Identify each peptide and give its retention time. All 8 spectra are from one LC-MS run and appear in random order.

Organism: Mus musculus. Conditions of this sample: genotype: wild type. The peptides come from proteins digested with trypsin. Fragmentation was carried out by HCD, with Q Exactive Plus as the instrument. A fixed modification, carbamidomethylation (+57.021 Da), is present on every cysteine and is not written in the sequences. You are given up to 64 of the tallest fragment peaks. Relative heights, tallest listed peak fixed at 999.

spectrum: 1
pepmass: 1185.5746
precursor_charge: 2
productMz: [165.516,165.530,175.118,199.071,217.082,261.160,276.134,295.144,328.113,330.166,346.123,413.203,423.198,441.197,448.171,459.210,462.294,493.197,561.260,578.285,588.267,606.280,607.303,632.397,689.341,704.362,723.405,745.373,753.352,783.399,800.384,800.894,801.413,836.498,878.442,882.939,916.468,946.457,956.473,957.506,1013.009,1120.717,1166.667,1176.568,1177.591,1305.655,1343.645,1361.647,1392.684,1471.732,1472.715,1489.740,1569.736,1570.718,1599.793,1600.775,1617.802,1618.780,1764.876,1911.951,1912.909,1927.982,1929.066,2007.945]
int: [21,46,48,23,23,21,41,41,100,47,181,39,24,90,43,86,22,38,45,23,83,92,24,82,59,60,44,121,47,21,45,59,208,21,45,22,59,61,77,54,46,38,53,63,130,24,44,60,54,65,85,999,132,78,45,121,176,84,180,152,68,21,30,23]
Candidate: ESEIFFQPSQGYRPPPFSEK
P(correct): 99%
Labelled peaks: 199.071 [b2-H2O] | 217.082 [b2] | 261.160 [IF internal] | 276.134 [FQ internal] | 295.144 [FF internal] | 328.113 [b3-H2O] | 330.166 [SEI internal] | 346.123 [b3] | 441.197 [b4-H2O] | 459.210 [b4] | 578.285 [a5] | 588.267 [b5-H2O] | 606.280 [b5] | 607.303 [y5] | 704.362 [y6] | 745.373 [y13++] | 753.352 [b6] | 783.399 [y7-H2O] | 800.384 [y14-H2O++] | 800.894 [y14-NH3++] | 801.413 [y7] | 882.939 [y15++] | 956.473 [y16++] | 957.506 [y8] | 1013.009 [y17++] | 1176.568 [precursor-H2O++] | 1177.591 [y10] | 1305.655 [y11] | 1392.684 [y12] | 1471.732 [y13-H2O] | 1472.715 [y13-NH3] | 1489.740 [y13] | 1569.736 [b13] | 1599.793 [y14-H2O] | 1600.775 [y14-NH3] | 1617.802 [y14] | 1764.876 [y15] | 1911.951 [y16] | 2007.945 [b17]
tR = 114.5 min

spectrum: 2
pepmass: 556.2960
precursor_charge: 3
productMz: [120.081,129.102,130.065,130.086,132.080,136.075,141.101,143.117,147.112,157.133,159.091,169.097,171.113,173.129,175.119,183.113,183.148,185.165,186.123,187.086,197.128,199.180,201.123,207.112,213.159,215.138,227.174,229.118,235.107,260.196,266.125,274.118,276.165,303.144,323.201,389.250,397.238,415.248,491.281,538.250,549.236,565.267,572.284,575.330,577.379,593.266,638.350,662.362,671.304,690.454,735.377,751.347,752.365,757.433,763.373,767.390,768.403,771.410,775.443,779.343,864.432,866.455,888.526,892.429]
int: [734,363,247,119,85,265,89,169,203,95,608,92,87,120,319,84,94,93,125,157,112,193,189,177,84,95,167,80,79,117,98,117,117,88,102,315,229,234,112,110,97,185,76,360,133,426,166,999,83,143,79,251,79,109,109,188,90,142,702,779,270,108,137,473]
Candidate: DRSYAWLLSWLTR
P(correct): 99%
Labelled peaks: 136.075 [immonium Y] | 159.091 [immonium W] | 173.129 [LS-CO internal] | 175.119 [y1] | 183.113 [LS-H2O internal] | 186.123 [y3-H2O++] | 197.128 [LT-H2O internal] | 199.180 [LL-CO internal] | 201.123 [LS internal] | 207.112 [YA-CO internal] | 215.138 [LT internal] | 227.174 [LL internal] | 235.107 [YA internal] | 274.118 [SW internal] | 276.165 [y2] | 389.250 [y3] | 565.267 [a5] | 575.330 [y4] | 593.266 [b5] | 662.362 [y5] | 751.347 [a6] | 757.433 [y6-H2O] | 775.443 [y6] | 779.343 [b6] | 864.432 [a7] | 888.526 [y7] | 892.429 [b7]
tR = 162.4 min

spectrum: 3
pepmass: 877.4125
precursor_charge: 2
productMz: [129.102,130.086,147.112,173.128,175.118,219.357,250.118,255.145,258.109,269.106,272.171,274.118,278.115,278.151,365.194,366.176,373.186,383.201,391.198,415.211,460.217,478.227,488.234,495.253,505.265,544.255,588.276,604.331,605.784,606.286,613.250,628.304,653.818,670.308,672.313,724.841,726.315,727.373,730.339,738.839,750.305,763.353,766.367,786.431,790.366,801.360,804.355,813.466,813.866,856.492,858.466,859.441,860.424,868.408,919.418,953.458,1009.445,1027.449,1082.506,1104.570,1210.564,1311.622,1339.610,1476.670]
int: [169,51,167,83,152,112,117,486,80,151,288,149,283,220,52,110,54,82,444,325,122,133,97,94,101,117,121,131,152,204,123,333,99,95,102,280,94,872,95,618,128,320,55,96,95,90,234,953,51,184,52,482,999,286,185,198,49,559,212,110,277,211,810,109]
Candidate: IDRNEVPEEQEHMK
P(correct): 99%
Labelled peaks: 129.102 [y1-H2O] | 130.086 [y1-NH3] | 147.112 [y1] | 258.109 [EQ internal] | 269.106 [HM internal] | 278.151 [y2] | 415.211 [y3] | 544.255 [y4] | 605.784 [b10++] | 606.286 [b10++ iso1] | 628.304 [b5] | 670.308 [b11++] | 672.313 [y5] | 727.373 [b6] | 738.839 [b12++] | 750.305 [PEEQEH internal] | 763.353 [y12++] | 801.360 [y6] | 804.355 [b13++] | 868.408 [precursor-H2O++] | 953.458 [b8] | 1009.445 [y8-H2O] | 1027.449 [y8] | 1082.506 [b9] | 1210.564 [b10] | 1311.622 [a11] | 1339.610 [b11] | 1476.670 [b12]
tR = 38.8 min

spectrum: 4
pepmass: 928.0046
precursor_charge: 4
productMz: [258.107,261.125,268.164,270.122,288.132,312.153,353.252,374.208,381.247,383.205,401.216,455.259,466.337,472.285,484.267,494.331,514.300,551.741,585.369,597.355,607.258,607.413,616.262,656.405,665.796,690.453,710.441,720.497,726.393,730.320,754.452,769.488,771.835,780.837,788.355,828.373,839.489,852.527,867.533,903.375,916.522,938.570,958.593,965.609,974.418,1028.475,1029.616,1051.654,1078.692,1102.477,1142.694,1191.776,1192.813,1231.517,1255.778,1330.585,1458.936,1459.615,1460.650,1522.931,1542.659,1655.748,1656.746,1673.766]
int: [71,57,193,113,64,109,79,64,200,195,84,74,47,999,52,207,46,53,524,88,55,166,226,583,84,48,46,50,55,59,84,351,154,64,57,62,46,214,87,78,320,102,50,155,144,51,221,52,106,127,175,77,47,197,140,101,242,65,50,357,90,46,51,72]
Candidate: LTHTSTM(ox)DAQEVETIWTILPAVILIM(ox)IALPSLR
P(correct): 98%
Labelled peaks: 258.107 [QE internal] | 261.125 [IM(ox) internal] | 268.164 [PAV internal] | 270.122 [WT-H2O internal] | 288.132 [WT internal] | 374.208 [LIM(ox) internal] | 381.247 [LPAV internal] | 383.205 [TIW-H2O internal] | 401.216 [TIW internal] | 455.259 [y4-NH3] | 472.285 [y4] | 494.331 [PAVIL internal] | 514.300 [IWTI internal] | 551.741 [b10++] | 585.369 [y5] | 607.258 [b11-H2O++] | 607.413 [PAVILI internal] | 616.262 [b11++] | 656.405 [y6] | 665.796 [b12++] | 730.320 [b13++] | 769.488 [y7] | 771.835 [b14-H2O++] | 780.837 [b14++] | 788.355 [b7] | 828.373 [b15-H2O++] | 852.527 [y8-CH4SO] | 903.375 [b8] | 916.522 [y8] | 965.609 [y9-CH4SO] | 974.418 [b9] | 1028.475 [b18-H2O++] | 1078.692 [y10-CH4SO] | 1102.477 [b10] | 1142.694 [y10] | 1191.776 [y11-CH4SO] | 1231.517 [b11] | 1255.778 [y11] | 1330.585 [b12] | 1458.936 [y14-CH4SO] | 1459.615 [b13] | 1522.931 [y14] | 1542.659 [b14-H2O] | 1655.748 [b15-H2O] | 1656.746 [b15-H2O iso1] | 1673.766 [b15]
tR = 175.0 min

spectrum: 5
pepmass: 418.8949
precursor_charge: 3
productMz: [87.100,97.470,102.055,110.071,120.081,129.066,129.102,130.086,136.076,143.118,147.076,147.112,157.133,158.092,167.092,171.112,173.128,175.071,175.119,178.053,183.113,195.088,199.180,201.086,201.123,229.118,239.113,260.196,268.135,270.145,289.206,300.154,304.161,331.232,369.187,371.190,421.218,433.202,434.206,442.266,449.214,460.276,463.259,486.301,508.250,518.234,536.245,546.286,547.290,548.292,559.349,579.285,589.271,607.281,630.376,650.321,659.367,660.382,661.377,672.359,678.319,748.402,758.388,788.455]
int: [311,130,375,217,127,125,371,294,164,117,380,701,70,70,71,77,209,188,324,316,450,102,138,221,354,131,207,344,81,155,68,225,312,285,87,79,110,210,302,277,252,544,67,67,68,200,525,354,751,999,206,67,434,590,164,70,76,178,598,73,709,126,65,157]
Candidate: EVTHSAAVEALK
P(correct): 99%
Labelled peaks: 102.055 [a1] | 110.071 [immonium H] | 129.102 [y1-H2O] | 130.086 [y1-NH3] | 147.112 [y1] | 201.123 [a2] | 229.118 [b2] | 260.196 [y2] | 300.154 [AVE internal] | 331.232 [y3] | 371.190 [AAVE internal] | 442.266 [y4-H2O] | 449.214 [b4-H2O] | 460.276 [y4] | 463.259 [y9++] | 536.245 [b5-H2O] | 559.349 [y5] | 607.281 [b6-H2O] | 630.376 [y6] | 678.319 [b7-H2O] | 788.455 [y8]
tR = 44.1 min

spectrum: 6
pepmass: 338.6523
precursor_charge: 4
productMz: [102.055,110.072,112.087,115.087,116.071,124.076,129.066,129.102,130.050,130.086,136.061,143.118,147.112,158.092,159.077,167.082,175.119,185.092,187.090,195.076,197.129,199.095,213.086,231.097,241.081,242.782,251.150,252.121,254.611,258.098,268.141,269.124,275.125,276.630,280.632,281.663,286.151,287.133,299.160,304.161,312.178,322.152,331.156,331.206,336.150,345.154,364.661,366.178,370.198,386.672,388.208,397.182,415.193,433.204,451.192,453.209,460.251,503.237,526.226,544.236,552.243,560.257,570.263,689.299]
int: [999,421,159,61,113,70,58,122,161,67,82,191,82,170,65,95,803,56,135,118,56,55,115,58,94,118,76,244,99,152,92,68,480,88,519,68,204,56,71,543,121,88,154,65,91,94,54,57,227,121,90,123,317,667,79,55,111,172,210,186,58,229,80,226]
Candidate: HHLDGETEEER
P(correct): 99%
Labelled peaks: 102.055 [immonium E] | 110.072 [immonium H] | 112.087 [immonium R-NH3] | 158.092 [y1-NH3] | 175.119 [y1] | 213.086 [ET-H2O internal] | 231.097 [ET internal] | 251.150 [HL internal] | 252.121 [b4++] | 275.125 [b2] | 280.632 [b5++] | 286.151 [y2-H2O] | 287.133 [y2-NH3] | 304.161 [y2] | 336.150 [b6-H2O++] | 345.154 [b6++] | 366.178 [HLD internal] | 370.198 [b3-H2O] | 386.672 [b7-H2O++] | 388.208 [b3] | 415.193 [y3-H2O] | 433.204 [y3] | 451.192 [b8-H2O++] | 503.237 [b4] | 544.236 [y4-H2O] | 560.257 [b5] | 689.299 [b6]
tR = 22.3 min

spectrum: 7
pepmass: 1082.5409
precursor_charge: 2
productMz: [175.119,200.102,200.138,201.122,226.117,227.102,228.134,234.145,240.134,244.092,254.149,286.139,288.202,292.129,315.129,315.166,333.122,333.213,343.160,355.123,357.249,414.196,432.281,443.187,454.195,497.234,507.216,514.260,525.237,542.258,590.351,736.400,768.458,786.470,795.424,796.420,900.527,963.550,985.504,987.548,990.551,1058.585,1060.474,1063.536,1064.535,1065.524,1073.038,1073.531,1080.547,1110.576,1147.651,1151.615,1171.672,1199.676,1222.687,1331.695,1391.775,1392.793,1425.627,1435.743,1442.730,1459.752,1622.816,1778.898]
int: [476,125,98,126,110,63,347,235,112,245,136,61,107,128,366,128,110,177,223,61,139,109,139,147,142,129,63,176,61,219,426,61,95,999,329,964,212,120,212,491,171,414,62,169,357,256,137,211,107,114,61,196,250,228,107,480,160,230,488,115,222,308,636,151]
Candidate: AQDAGVYQCLASNPVGTVVSK
P(correct): 99%
Labelled peaks: 200.102 [b2] | 201.122 [TV internal] | 228.134 [AGV internal] | 234.145 [y2] | 244.092 [QD internal] | 254.149 [PVG internal] | 292.129 [YQ internal] | 315.129 [b3] | 333.213 [y3] | 343.160 [DAGV internal] | 432.281 [y4] | 443.187 [b5] | 514.260 [a6] | 525.237 [b6-NH3] | 542.258 [b6] | 590.351 [y6] | 768.458 [y8-H2O] | 786.470 [y8] | 900.527 [y9] | 987.548 [y10] | 1058.585 [y11] | 1073.531 [precursor-H2O++] | 1171.672 [y12] | 1331.695 [y13] | 1442.730 [y14-NH3] | 1459.752 [y14] | 1622.816 [y15] | 1778.898 [y17]
tR = 107.4 min

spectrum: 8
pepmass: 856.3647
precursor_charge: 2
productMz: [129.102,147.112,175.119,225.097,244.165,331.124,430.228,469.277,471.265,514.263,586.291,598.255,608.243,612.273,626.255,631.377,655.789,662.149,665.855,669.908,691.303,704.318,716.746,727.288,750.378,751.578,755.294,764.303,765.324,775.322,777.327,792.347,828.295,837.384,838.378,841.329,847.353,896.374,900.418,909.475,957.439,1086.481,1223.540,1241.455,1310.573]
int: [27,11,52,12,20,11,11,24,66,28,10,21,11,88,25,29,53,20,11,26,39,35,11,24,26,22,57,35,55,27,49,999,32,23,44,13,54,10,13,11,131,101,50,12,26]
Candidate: SAGDASHEGGGAEDAAGPR
P(correct): 99%
Labelled peaks: 175.119 [y1] | 331.124 [b4] | 471.265 [y5] | 586.291 [y6] | 598.255 [a7] | 608.243 [b7-H2O] | 612.273 [y13++] | 626.255 [b7] | 655.789 [y14++] | 691.303 [y15++] | 755.294 [b8] | 777.327 [y17++] | 847.353 [precursor-H2O++] | 900.418 [y10] | 957.439 [y11] | 1086.481 [y12] | 1223.540 [y13] | 1241.455 [b14] | 1310.573 [y14]
tR = 27.3 min